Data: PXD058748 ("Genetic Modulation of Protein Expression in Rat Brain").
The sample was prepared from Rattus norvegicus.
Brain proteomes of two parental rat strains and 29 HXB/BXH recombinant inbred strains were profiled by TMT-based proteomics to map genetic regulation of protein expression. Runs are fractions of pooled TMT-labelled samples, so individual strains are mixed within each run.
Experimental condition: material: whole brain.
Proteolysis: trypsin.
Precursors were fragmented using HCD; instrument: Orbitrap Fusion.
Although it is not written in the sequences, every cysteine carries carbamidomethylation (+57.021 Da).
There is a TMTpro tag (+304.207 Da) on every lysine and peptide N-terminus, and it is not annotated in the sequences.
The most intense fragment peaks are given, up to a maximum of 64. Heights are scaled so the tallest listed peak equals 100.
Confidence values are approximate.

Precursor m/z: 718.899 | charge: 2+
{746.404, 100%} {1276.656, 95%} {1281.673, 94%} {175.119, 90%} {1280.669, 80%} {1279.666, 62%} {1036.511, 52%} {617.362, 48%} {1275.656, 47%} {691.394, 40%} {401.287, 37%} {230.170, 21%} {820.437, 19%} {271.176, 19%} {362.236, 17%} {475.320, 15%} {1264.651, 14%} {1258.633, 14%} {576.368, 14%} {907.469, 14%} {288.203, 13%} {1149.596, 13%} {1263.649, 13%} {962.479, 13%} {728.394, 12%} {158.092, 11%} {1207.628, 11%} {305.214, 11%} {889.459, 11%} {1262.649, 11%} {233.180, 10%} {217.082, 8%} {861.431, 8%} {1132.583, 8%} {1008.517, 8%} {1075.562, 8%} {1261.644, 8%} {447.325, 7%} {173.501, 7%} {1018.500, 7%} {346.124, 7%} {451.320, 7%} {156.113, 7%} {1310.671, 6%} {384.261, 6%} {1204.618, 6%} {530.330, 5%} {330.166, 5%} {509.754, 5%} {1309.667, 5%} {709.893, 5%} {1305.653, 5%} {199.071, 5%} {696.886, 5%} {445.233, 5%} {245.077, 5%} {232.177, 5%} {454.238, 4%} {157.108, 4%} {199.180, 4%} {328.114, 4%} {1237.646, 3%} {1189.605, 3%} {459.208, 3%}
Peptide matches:
1. GLTDESEILR (secure)
Mods: only the fixed ones
Molecular formula: C55[13C]7H106N14[15N]2O22
Theoretical neutral mass: 1435.7843 Da
Backbone bonds with an ion: 9 of 9
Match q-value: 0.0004
Observed mass: 1435.783 Da
Peak labels:
175.119 → y(1)
288.203 → y(2)
401.287 → y(3)
530.330 → y(4)
617.362 → y(5)
746.404 → y(6)
861.431 → y(7)
962.479 → y(8)
1075.562 → y(9)
362.236 → b(1)
475.320 → b(2)
576.368 → b(3)
691.394 → b(4)
820.437 → b(5)
907.469 → b(6)
1036.511 → b(7)
1149.596 → b(8)
157.108 → y(1)-H2O
158.092 → y(1)-NH3
271.176 → y(2)-NH3
384.261 → y(3)-NH3
728.394 → y(6)-H2O
889.459 → b(6)-H2O
1018.500 → b(7)-H2O
447.325 → a(2)
1008.517 → a(7)
709.893 → parent-H2O 2+
199.071 → int. TD-H2O
217.082 → int. TD
245.077 → int. DE
328.114 → int. TDE-H2O
330.166 → int. LTD
346.124 → int. TDE
459.208 → int. LTDE
305.214 → tag ion